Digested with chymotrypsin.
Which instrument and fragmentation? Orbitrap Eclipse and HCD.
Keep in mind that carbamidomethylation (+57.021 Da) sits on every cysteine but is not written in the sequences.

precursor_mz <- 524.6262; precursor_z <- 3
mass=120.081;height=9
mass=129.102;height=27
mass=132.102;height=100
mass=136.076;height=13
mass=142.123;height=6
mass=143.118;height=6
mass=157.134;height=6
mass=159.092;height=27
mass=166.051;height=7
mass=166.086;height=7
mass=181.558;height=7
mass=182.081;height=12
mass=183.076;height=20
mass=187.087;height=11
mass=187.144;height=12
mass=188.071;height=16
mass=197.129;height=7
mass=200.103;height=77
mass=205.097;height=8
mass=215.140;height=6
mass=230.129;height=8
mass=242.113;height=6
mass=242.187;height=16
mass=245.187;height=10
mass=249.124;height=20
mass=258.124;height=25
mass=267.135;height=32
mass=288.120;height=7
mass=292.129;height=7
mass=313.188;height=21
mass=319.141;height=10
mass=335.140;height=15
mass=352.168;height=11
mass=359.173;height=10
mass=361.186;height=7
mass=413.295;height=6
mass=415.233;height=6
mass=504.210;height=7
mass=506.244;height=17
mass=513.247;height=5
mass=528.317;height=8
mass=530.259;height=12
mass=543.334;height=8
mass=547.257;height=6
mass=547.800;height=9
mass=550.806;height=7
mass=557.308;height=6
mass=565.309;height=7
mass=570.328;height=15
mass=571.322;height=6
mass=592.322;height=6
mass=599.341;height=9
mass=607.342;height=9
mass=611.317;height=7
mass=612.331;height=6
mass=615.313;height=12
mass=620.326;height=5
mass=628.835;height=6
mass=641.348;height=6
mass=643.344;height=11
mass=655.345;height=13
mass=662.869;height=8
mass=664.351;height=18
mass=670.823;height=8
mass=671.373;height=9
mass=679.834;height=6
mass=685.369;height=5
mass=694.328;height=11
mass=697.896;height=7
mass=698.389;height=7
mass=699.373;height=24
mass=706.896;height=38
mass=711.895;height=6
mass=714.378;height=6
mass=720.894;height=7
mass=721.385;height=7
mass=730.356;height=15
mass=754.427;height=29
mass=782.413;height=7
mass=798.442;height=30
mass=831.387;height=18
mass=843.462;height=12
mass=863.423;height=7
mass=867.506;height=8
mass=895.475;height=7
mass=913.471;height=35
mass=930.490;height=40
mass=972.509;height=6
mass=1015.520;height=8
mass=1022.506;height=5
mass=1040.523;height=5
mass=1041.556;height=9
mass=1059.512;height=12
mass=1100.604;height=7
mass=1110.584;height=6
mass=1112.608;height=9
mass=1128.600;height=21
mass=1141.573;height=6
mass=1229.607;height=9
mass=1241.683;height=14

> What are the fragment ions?
  132.10 y1
  245.19 y2
  200.10 b2
  313.19 b3
  570.33 b5
  699.37 b6
  798.44 b7
  913.47 b8
  1041.56 b9
  1112.61 b10
  592.32 b11++
  664.35 b13++
  720.89 b14++
  1241.68 y12-H2O
  183.08 b2-NH3
  547.80 b10-H2O++
  655.35 b13-H2O++
  711.90 b14-H2O++
  671.37 a6

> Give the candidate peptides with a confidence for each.
AQLKEEVDKAASGLL (almost certain)
Likely co-fragmented peptide: ITEGLEVHFVEHY, charge 3, m/z 524.93; its peaks: y1 182.08, b2 215.14, y2 319.14, y4 547.26, y5 694.33, y6 831.39, y10 1229.61